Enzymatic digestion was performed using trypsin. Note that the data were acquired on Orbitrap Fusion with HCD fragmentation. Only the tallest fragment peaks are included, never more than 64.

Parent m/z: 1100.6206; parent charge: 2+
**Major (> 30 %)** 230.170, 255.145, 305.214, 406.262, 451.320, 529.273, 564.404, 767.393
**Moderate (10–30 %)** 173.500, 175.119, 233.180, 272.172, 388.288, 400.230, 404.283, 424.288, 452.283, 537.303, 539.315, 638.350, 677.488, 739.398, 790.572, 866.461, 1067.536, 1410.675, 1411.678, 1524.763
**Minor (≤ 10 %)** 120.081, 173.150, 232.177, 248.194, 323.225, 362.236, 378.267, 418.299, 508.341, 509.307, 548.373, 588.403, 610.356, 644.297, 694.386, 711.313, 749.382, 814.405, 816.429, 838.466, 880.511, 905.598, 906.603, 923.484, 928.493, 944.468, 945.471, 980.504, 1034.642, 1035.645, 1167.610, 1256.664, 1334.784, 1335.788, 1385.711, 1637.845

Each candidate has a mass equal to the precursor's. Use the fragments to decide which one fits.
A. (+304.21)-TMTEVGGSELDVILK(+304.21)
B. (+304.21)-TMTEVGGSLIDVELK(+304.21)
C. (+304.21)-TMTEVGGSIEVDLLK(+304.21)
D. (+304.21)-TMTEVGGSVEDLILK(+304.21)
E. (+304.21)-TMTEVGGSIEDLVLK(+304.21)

(+304.21)-TMTEVGGSVEDLILK(+304.21) (D). Count of matched b and y ions: 12 for A, 11 for B, 12 for C, 16 for D and 11 for E.

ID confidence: 99%
Identified fragments: 451.320 y1, 564.404 y2, 677.488 y3, 790.572 y4, 905.598 y5, 1034.642 y6, 1334.784 y10, 406.262 b1, 537.303 b2, 638.350 b3, 767.393 b4, 866.461 b5, 923.484 b6, 980.504 b7, 1067.536 b8, 1410.675 b11, 749.382 b4-H2O, 378.267 a1, 509.307 a2, 610.356 a3, 739.398 a4, 838.466 a5, 305.214 cleaved tag, 906.603 y5 M+1, 1035.645 y6 M+1, 1411.678 b11 M+1